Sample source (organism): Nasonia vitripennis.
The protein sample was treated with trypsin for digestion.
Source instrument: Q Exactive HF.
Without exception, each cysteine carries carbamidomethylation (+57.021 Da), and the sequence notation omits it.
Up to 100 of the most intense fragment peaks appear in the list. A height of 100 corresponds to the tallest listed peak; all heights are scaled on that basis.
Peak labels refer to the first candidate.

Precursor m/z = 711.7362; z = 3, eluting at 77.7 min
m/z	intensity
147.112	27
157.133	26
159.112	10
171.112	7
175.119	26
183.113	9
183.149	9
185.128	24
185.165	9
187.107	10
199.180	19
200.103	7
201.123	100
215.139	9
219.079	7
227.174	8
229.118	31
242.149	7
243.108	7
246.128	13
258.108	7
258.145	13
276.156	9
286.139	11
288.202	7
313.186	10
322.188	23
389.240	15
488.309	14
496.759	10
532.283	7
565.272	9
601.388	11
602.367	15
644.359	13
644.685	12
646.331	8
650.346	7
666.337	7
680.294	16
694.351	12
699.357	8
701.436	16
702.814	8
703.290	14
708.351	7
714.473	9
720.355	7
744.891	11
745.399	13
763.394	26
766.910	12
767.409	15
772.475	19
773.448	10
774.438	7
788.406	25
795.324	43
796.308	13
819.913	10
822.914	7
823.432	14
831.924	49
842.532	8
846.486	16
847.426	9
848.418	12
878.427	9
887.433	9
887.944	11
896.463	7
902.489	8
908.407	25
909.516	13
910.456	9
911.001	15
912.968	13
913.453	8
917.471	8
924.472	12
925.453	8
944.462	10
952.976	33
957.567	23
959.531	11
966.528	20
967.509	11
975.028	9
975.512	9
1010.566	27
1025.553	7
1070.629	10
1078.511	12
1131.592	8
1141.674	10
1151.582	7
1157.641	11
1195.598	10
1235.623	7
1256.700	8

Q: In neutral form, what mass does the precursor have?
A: 2132.187 Da, found by subtracting 1.00728 from the m/z and multiplying the difference by 3.

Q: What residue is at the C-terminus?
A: Lysine, written K.

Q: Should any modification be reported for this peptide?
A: No, none.

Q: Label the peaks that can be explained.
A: 147.112 y1, 157.133 a2, 185.128 b2, 258.145 y2-H2O, 276.156 y2, 313.186 b3, 389.240 y3, 488.309 y4, 496.759 b9²⁺, 532.283 b10²⁺, 601.388 y5, 646.331 b12²⁺, 714.473 y6, 766.910 b14²⁺, 767.409 b14²⁺ 13C, 842.532 y7, 846.486 y15²⁺, 902.489 y16-NH3²⁺, 911.001 y16²⁺, 957.567 y8, 966.528 y17-NH3²⁺, 975.028 y17²⁺, 1010.566 y18²⁺, 1070.629 y9, 1141.674 y10, 1256.700 y11

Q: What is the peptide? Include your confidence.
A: LAQEGKLHDALDQLLVLEK [confident, 99%]

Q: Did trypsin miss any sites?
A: Missed cleavage count: 1; located after K6.